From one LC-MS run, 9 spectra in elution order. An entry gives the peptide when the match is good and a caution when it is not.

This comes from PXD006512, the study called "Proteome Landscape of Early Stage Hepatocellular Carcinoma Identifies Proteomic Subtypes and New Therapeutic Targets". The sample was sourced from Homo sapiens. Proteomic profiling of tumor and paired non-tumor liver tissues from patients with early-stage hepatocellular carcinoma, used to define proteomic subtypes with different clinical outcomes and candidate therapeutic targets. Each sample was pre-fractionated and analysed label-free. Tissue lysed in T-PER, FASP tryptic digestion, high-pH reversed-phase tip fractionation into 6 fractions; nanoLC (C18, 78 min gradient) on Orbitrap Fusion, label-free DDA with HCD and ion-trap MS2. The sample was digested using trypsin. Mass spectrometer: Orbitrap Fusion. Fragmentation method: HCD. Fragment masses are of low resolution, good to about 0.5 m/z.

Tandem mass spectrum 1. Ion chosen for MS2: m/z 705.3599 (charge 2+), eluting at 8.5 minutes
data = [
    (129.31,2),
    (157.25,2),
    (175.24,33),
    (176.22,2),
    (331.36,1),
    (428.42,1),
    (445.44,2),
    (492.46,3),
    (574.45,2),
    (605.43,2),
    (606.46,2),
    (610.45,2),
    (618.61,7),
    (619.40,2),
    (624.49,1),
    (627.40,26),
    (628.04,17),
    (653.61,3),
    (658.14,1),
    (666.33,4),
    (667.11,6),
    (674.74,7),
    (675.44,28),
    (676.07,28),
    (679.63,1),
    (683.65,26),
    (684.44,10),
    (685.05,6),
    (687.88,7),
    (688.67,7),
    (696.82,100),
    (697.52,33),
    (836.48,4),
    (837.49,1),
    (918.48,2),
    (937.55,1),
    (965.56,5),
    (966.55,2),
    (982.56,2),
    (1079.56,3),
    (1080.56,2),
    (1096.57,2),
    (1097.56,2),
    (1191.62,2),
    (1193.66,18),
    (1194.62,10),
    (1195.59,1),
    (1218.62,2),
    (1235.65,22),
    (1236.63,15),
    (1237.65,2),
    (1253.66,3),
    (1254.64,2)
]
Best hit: IKVENTEENRR and a sodium ion in place of a proton (+21.982 Da), position not fixed by the fragments (prob. 90%)
Precursor neutral mass: 1408.705 Da
Fragment annotation: 157.25 y1-H2O, 175.24 y1, 445.44 y3, 492.46 b4, 696.82 precursor-H2O^2, 836.48 b7, 837.49 b7+i, 918.48 y7, 965.56 b8, 966.55 b8+i, 1079.56 b9, 1080.56 b9+i, 1235.65 b10, 1236.63 b10+i

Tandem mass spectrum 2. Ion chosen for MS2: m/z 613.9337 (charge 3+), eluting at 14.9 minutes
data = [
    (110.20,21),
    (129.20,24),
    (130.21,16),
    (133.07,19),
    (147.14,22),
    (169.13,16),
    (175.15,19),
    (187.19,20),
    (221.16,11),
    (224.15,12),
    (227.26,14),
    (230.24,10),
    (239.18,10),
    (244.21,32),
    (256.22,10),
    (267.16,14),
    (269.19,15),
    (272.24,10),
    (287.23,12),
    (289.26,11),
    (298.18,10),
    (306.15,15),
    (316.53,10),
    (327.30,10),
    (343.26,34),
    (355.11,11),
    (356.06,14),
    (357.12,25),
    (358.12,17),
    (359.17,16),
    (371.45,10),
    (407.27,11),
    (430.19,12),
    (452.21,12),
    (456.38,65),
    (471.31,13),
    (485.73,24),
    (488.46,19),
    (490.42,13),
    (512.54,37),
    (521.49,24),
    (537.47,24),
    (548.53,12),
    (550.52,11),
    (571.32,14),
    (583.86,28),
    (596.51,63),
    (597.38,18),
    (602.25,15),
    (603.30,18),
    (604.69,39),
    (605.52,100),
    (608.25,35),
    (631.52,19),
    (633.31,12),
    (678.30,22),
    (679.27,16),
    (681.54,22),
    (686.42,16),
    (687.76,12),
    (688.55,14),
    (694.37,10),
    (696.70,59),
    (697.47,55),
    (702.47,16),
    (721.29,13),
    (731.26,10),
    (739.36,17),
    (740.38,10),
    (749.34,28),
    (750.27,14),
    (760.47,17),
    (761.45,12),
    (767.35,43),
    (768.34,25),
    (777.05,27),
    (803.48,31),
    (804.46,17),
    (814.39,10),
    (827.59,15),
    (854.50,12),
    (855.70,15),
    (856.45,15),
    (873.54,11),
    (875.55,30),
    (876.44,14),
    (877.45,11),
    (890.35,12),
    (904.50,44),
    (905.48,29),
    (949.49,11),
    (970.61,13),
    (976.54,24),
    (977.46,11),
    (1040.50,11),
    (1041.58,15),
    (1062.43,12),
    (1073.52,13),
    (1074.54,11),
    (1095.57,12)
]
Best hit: EGTC[+57.0215]PEAPTDEC[+57.0215]KPVK + a sodium ion in place of a proton (+21.982 Da) (site open) (prob. 90%)
Precursor neutral mass: 1838.779 Da
Fragment annotation: 129.20 y1-H2O, 147.14 y1, 169.13 b2-H2O, 187.19 b2, 343.26 y3, 430.19 b4-H2O, 471.31 y4, 537.47 y9^2, 596.51 b11-H2O^2, 605.52 b11^2, 608.25 precursor-H2O^3, 631.52 y5, 678.30 b6-H2O, 696.70 y12^2, 739.36 a7, 749.34 b7-H2O or b13^2, 760.47 y6, 767.35 b7, 768.34 b7+i, 777.05 y13^2, 827.59 y14^2, 875.55 y7, 876.44 y7+i, 976.54 y8, 977.46 y8+i, 1073.52 y9, 1074.54 y9+i

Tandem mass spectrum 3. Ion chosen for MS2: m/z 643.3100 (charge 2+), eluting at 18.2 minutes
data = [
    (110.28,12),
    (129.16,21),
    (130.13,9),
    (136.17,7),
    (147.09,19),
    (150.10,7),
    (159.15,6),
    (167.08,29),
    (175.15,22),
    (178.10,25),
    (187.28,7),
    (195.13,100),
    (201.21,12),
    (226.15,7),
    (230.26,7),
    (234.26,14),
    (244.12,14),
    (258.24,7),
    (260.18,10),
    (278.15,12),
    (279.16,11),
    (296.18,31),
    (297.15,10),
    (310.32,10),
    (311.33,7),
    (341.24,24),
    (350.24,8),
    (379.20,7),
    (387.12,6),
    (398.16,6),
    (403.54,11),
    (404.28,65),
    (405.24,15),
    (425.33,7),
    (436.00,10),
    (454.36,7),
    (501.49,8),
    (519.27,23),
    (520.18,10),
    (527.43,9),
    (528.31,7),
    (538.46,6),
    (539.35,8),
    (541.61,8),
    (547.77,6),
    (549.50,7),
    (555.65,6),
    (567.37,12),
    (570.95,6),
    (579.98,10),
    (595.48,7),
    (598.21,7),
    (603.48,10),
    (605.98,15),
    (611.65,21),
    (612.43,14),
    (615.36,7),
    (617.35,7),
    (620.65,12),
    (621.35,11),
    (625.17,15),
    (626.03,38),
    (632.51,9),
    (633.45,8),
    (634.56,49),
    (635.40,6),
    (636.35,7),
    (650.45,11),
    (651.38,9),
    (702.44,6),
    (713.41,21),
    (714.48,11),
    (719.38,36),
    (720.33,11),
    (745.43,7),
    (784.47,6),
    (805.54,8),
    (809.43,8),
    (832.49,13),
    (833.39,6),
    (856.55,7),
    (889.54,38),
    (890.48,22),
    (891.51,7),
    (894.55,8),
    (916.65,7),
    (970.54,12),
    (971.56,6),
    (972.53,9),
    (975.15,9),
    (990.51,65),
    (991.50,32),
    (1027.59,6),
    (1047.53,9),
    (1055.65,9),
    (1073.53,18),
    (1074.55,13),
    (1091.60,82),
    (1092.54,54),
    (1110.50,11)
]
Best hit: GHTTGLSLN[+0.9840]NDR (prob. 95%)
Modified residues: deamidation on N9
Calculated monoisotopic mass: 1284.6058 Da
Precursor neutral mass: 1284.605 Da
Residues the ladder does not order: G1-H2, S7-L8, N10-D11
Fragment annotation: 167.08 a2, 175.15 y1, 195.13 b2, 278.15 b3-H2O, 296.18 b3, 379.20 b4-H2O, 387.12 y3-NH3, 404.28 y3, 405.24 y3+i, 454.36 b5, 519.27 y4, 520.18 y4+i, 539.35 a6, 567.37 b6, 615.36 y5-NH3, 634.56 precursor-H2O^2, 636.35 b7-H2O, 702.44 y6-NH3, 719.38 y6, 720.33 y6+i, 832.49 y7, 833.39 y7+i, 889.54 y8, 890.48 y8+i, 972.53 y9-H2O, 990.51 y9, 991.50 y9+i, 1073.53 y10-H2O, 1091.60 y10, 1092.54 y10+i

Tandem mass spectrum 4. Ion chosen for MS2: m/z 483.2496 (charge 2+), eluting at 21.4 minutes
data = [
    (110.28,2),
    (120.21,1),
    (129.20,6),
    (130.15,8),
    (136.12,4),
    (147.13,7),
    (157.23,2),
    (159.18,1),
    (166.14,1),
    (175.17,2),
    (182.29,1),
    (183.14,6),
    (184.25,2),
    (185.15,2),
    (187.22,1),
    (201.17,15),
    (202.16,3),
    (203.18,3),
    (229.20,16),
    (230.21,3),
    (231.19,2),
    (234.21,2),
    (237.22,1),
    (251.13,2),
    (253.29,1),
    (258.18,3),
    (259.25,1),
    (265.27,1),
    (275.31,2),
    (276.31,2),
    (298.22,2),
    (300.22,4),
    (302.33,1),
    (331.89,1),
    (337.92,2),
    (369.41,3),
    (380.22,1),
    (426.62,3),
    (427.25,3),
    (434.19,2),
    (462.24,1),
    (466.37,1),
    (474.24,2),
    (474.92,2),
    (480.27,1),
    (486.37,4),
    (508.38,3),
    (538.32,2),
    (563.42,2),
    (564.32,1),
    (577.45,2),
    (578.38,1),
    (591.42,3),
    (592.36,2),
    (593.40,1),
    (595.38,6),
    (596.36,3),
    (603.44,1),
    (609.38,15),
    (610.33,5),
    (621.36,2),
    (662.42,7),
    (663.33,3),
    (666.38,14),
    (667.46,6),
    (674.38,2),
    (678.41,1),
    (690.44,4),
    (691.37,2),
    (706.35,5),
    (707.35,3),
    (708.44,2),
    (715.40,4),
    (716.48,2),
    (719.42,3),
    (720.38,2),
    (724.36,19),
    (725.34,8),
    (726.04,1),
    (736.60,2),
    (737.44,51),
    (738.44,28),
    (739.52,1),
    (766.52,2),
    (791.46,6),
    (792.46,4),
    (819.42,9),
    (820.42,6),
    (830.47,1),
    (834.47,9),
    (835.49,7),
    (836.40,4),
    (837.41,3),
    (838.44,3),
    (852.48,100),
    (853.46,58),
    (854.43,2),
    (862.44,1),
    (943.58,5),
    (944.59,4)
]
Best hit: unknown
Precursor neutral mass: 964.485 Da

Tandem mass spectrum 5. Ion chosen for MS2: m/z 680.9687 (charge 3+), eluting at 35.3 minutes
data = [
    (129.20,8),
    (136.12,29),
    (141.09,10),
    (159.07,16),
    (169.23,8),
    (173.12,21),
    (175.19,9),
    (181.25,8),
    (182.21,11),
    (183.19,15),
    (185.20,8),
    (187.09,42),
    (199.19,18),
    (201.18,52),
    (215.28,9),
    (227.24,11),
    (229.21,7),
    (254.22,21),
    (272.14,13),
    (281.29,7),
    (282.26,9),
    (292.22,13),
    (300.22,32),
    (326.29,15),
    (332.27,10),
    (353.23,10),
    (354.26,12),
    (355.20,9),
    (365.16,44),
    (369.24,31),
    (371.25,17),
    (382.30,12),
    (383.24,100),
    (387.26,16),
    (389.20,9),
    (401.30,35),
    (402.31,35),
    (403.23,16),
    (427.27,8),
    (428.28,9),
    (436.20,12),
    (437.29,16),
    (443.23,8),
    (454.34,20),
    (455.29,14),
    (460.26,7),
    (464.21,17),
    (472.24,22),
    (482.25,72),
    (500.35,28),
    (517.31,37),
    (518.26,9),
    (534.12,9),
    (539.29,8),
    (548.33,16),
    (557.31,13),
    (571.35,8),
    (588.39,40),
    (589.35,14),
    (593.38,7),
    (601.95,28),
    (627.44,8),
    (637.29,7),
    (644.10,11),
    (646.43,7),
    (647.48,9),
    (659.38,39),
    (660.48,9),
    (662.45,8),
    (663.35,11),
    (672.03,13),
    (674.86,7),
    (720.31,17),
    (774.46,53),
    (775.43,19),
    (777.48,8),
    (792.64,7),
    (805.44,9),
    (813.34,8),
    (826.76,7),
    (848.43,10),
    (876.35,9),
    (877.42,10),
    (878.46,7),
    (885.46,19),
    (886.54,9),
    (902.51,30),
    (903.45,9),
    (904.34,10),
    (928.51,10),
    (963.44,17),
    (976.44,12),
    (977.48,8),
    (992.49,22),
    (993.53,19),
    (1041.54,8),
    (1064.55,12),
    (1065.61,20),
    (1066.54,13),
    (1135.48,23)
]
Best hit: GESDPAYQQYQDAAN[+0.9840]NLR (prob. 65%) or GESDPAYQQYQDAANN[+0.9840]LR (prob. 30%)
The site of the modification is ambiguous.
Precursor neutral mass: 2039.884 Da
Fragment annotation (first sequence): 136.12 immonium Y, 169.23 b2-H2O, 175.19 y1, 187.09 b2, 389.20 b4, 402.31 y3, 500.35 y4-NH3, 517.31 y4, 518.26 y4+i, 539.29 b6-H2O, 557.31 b6, 571.35 y5-NH3, 588.39 y5, 589.35 y5+i, 659.38 y6, 660.48 y6+i, 720.31 b7, 774.46 y7, 775.43 y7+i, 848.43 b8, 877.42 b16^2, 885.46 y8-NH3, 886.54 y8-NH3+i, 902.51 y8, 903.45 y8+i, 976.44 b9, 977.48 b9+i, 992.49 y17^2, 1065.61 y9, 1066.54 y9+i

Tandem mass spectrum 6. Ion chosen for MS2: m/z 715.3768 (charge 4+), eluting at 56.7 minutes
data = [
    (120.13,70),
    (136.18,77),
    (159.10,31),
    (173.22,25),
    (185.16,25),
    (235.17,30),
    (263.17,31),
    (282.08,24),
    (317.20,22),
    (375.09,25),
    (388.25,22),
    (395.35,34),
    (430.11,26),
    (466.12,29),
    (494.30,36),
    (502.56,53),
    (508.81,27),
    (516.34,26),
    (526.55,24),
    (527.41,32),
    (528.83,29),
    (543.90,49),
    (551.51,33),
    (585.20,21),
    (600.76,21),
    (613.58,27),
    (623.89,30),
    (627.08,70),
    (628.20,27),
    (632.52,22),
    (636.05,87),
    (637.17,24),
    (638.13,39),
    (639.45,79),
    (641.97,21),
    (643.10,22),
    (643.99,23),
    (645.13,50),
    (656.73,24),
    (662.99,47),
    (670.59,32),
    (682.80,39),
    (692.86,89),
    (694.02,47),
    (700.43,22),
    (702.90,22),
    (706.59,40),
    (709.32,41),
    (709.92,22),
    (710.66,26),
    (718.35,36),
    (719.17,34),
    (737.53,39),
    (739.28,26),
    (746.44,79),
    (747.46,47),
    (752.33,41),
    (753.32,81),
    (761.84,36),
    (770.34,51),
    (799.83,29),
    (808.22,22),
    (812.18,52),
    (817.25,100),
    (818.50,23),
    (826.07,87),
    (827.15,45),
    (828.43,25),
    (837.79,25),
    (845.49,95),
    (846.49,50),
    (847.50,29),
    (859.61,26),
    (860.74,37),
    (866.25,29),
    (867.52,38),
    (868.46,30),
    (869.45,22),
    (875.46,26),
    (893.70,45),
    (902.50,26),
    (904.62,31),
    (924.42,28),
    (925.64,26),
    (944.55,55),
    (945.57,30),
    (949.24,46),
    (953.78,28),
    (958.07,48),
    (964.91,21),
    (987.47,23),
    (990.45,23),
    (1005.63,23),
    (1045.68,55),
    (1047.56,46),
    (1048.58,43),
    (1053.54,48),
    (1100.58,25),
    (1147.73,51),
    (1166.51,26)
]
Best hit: K[+57.0215]PIHHFLGISTFSQYTVVDENAVAK (prob. 40%) or KPIH[+57.0215]HFLGISTFSQYTVVDENAVAK (prob. 20%) or KPIHH[+57.0215]FLGISTFSQYTVVDENAVAK (prob. 10%)
The site of the modification is ambiguous.
Precursor neutral mass: 2857.478 Da
Fragment annotation (first sequence): 120.13 immonium F, 136.18 immonium Y, 317.20 y3, 388.25 y4, 466.12 b7^2, 494.30 b8^2, 516.34 b4-NH3, 645.13 b11^2, 718.35 b12^2, 746.44 y7, 747.46 y7+i, 761.84 b13^2, 826.07 b14^2, 828.43 y8-NH3, 845.49 y8, 846.49 y8+i, 944.55 y9, 945.57 y9+i, 958.07 b16^2, 964.91 y18^2, 987.47 b8, 1045.68 y10, 1100.58 b9

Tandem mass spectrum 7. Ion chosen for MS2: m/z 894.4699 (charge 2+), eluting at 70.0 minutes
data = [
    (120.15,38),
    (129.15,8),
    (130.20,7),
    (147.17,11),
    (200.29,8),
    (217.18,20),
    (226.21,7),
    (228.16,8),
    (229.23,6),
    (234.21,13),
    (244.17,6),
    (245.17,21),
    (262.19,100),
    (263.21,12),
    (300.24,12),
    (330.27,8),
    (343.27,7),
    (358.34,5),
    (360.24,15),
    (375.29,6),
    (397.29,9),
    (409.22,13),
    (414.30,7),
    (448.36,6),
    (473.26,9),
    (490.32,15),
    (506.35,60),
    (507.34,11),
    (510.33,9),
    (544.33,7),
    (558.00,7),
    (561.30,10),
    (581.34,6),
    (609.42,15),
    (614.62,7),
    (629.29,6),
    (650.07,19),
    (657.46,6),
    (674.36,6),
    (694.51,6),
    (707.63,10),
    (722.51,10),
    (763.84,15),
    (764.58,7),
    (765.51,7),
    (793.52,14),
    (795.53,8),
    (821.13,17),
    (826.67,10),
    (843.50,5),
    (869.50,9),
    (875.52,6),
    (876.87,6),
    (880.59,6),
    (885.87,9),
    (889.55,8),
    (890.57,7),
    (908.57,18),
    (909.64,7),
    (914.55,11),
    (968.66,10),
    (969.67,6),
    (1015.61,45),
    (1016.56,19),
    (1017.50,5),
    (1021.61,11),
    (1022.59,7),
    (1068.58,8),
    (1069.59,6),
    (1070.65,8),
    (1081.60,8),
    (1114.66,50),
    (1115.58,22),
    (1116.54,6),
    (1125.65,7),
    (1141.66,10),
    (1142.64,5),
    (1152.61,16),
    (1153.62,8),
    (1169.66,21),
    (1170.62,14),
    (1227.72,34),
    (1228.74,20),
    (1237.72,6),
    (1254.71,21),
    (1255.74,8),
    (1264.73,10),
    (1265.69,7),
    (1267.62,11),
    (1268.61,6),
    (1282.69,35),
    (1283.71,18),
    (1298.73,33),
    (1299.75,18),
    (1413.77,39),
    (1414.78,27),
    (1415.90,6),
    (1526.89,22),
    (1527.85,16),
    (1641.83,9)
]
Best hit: FNLDALVTH[+57.0215]TLPFDK (prob. 75%)
Precursor neutral mass: 1786.925 Da
Fragment annotation: 129.15 y1-H2O, 147.17 y1, 234.21 a2, 245.17 b2-NH3 or y2-NH3, 262.19 y2 or b2, 358.34 b3-NH3, 375.29 b3, 409.22 y3, 473.26 b4-NH3, 490.32 b4, 506.35 y4, 507.34 y4+i, 544.33 b5-NH3, 558.00 y9^2, 561.30 b5, 614.62 y10^2, 650.07 y11^2, 657.46 b6-NH3, 674.36 b6, 707.63 y12^2, 821.13 y14^2, 914.55 y7, 1015.61 y8, 1016.56 y8+i, 1068.58 b9, 1069.59 b9+i, 1114.66 y9, 1115.58 y9+i, 1141.66 a10, 1152.61 b10-NH3, 1153.62 b10-NH3+i, 1169.66 b10, 1170.62 b10+i, 1227.72 y10, 1228.74 y10+i, 1254.71 a11, 1264.73 b11-H2O, 1282.69 b11, 1283.71 b11+i, 1298.73 y11, 1299.75 y11+i, 1413.77 y12, 1414.78 y12+i, 1526.89 y13 or b13, 1641.83 b14

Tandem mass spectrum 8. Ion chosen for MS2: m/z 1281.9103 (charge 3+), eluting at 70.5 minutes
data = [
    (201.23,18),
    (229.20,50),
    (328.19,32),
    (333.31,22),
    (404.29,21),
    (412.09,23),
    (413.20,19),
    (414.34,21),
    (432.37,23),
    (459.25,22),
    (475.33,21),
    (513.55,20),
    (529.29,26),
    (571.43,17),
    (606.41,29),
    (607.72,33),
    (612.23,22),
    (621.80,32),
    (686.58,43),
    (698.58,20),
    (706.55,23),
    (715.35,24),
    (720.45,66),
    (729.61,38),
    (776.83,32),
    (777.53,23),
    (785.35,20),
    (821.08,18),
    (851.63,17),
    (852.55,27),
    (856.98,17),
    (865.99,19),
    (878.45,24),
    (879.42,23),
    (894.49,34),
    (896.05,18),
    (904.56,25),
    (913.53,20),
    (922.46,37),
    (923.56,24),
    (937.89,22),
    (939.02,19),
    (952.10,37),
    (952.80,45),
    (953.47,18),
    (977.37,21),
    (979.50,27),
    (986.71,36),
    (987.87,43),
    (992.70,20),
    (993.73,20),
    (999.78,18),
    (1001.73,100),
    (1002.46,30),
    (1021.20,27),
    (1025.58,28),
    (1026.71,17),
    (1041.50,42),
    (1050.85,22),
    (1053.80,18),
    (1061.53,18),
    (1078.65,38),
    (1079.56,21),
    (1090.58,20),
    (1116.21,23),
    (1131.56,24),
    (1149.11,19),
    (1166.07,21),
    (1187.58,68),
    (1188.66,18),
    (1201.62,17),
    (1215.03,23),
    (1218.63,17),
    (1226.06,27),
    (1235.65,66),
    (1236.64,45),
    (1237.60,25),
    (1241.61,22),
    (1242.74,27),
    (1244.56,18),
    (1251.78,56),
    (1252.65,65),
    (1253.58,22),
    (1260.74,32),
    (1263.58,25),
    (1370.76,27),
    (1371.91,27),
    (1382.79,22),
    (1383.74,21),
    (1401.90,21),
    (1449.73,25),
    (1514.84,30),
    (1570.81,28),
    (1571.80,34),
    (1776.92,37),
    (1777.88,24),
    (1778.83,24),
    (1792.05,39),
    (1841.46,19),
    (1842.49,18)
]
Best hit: AFITHAGSHGVYESIC[+57.0215]N[+0.9840]GVPMVM[+15.9949]MPLFGDQMDNAK with an M+2 precursor (prob. 85%)
Modified residues: carbamidomethylation on C16, deamidation on N17 and oxidation on M23
Calculated monoisotopic mass: 3840.7078 Da
Precursor neutral mass: 3842.709 Da (M+2 peak)
Residues the ladder does not order: A1-G7, N17-G18, P20-M24, P25-L26, G28-D29, Q30-K35
Fragment annotation: 201.23 y2-NH3 or b2-H2O, 513.55 y9^2, 621.80 b12^2, 698.58 b7, 706.55 y6, 729.61 b14^2, 785.35 b8, 865.99 b16^2, 878.45 y8, 904.56 b9-H2O, 922.46 b9, 952.10 b18^2, 979.50 b10, 992.70 b19-H2O^2, 1001.73 b19^2, 1025.58 y9, 1026.71 y9+i, 1078.65 b11, 1079.56 b11+i, 1218.63 y11-NH3, 1235.65 y11, 1241.61 b12, 1370.76 b13, 1371.91 b13+i, 1382.79 y24^2, 1570.81 b15

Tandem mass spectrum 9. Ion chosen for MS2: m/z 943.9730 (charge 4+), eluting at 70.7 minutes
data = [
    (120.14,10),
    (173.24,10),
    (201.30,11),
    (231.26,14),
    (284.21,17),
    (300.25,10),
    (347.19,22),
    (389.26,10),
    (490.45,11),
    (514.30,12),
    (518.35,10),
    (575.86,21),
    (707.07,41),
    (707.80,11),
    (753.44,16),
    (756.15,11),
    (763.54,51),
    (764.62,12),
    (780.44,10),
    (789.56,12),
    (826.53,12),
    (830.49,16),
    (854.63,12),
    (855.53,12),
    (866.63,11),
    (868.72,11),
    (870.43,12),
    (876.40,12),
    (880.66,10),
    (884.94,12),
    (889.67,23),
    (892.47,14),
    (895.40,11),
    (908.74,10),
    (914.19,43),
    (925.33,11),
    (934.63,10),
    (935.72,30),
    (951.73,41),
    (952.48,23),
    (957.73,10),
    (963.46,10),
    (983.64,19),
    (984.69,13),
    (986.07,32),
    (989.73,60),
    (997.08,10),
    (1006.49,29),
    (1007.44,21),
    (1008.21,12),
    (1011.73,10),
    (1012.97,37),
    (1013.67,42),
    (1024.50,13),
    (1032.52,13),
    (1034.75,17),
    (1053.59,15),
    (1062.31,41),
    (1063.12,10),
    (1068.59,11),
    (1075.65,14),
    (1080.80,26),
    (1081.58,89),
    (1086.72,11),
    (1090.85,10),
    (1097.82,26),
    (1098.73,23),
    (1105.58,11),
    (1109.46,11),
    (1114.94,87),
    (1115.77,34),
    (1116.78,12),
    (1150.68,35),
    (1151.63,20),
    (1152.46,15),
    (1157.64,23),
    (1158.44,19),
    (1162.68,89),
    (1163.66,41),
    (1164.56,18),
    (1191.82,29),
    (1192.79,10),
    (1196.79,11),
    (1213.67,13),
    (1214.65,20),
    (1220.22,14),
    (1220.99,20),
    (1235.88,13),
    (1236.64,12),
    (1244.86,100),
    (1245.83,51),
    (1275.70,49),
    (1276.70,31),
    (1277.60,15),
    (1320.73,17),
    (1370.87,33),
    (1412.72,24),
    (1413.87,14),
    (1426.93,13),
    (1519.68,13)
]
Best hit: LSTETGFALLGGHPC[+57.0215]FLTTQDIHLGVNESLTDTAR with an M+1 precursor (prob. 99%)
Modified residues: carbamidomethylation on C15
Calculated monoisotopic mass: 3770.8574 Da
Precursor neutral mass: 3771.863 Da (M+1 peak)
Residues the ladder does not order: L1-S2, T3-E4, T5-G6, A8-L9, G11-H13, P14-L17, T19-I22, S29-D32, T33-R35
Fragment annotation: 120.14 immonium F, 173.24 a2, 201.30 b2, 284.21 b3-H2O, 347.19 y3, 514.30 b5-H2O, 707.07 y13^2, 763.54 y7, 764.62 y7+i, 892.47 y8, 914.19 y25^3, 935.72 y17^2, 951.73 y26^3 or b18^2, 986.07 y18^2, 1006.49 y9, 1007.44 y9+i, 1012.97 y28^3, 1062.31 y29^3, 1105.58 y10, 1114.94 y31^3, 1162.68 y11, 1163.66 y11+i, 1244.86 y22^2, 1275.70 y12, 1276.70 y12+i, 1412.72 y13, 1413.87 y13+i, 1426.93 y26^2